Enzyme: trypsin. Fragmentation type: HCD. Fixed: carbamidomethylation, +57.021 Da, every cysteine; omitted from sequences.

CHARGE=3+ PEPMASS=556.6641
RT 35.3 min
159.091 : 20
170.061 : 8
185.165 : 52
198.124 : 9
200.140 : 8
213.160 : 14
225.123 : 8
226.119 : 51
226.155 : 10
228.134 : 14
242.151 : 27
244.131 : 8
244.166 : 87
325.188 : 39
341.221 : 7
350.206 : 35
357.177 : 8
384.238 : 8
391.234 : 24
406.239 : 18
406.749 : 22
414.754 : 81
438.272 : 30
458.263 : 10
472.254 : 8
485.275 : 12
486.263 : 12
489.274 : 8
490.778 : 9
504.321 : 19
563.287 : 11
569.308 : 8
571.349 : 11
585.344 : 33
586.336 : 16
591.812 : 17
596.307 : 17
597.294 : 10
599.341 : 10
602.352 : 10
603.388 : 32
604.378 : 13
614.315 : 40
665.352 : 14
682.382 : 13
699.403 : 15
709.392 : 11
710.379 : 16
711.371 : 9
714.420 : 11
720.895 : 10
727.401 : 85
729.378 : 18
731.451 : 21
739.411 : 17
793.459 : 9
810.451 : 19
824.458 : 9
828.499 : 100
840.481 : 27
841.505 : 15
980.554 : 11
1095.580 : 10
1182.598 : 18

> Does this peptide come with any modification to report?
No modifications to list.

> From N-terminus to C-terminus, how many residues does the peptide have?
A total of 14 residues.

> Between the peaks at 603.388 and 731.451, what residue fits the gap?
The interval measures 128.063 and matches glutamine (Q), residue mass 128.059.

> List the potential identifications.
LQDKEILPQVLFPK
Probability correct: 99%

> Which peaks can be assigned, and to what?
internal VL-CO at 185.165, internal PQ-CO at 198.124, internal QV-CO at 200.140, internal VL at 213.160, b_2-NH3 at 225.123, internal PQ at 226.119, y_2-H2O at 226.155, internal QV at 228.134, b_2 at 242.151, internal DK at 244.131, y_2 at 244.166, internal PQV at 325.188, internal QVL at 341.221, b_3 at 357.177, y_3 at 391.234, y_7-NH3²⁺ at 406.239, y_7²⁺ at 414.754, internal LPQV at 438.272, b_4 at 485.275, y_4 at 504.321, internal PQVLF at 585.344, b_5-H2O at 596.307, b_5-NH3 at 597.294, y_5 at 603.388, b_5 at 614.315, a_6 at 699.403, b_6-H2O at 709.392, b_6-NH3 at 710.379, y_6-NH3 at 714.420, b_6 at 727.401, y_6 at 731.451, y_7 at 828.499, b_7 at 840.481

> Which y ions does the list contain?
y2, y3, y4, y5, y6 and y7.

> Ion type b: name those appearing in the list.
b2, b3, b4, b5, b6 and b7.

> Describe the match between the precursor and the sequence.
m/z (calc) = 556.6625; error = +2.8 ppm.